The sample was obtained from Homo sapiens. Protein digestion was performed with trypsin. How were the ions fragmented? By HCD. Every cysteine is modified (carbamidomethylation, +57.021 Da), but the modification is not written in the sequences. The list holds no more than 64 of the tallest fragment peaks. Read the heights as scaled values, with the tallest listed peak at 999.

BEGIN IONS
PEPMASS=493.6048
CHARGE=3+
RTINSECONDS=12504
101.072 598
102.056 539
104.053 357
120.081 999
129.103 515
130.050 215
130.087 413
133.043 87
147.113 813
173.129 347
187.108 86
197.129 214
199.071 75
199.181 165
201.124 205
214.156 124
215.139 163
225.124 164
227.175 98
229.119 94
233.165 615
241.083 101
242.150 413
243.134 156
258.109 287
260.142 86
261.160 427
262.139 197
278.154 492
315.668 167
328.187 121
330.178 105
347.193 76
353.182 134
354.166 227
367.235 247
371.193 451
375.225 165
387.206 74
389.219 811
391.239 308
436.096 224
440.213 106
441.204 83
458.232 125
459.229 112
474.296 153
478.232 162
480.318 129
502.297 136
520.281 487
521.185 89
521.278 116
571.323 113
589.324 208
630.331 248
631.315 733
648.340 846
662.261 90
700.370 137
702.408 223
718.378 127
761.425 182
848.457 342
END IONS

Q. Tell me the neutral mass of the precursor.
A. Computed: 1477.793 Da. Method: (m/z − 1.00728) × 3.

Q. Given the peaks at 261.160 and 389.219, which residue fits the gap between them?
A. Taking the difference yields 128.059, in agreement with glutamine (Q), residue mass 128.059.

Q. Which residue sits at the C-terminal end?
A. K, lysine.

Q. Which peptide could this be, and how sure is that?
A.
* FLQLESLQELMK (confident)

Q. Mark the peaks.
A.
y1	147.113
y2	278.154
y3	391.239
y4	520.281
y5	648.340
y6	761.425
y7	848.457
b2	261.160
b3	389.219
b6	718.378
y1-H2O	129.103
y1-NH3	130.087
y2-H2O	260.142
y5-H2O	630.331
y5-NH3	631.315
y5-H2O(2+)	315.668
b6-H2O	700.370
a2	233.165
int SL-CO	173.129
int SL	201.124
int LQ-CO	214.156
int LE-CO	215.139
int LE-H2O	225.124
int LQ	242.150
int LE	243.134
int QE	258.109
int QLE-H2O	353.182
int QLE	371.193
imm(Q)	101.072
imm(E)	102.056
imm(M)	104.053
imm(F)	120.081

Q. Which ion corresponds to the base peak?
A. m/z 120.081 is imm(F): the immonium ion of phenylalanine.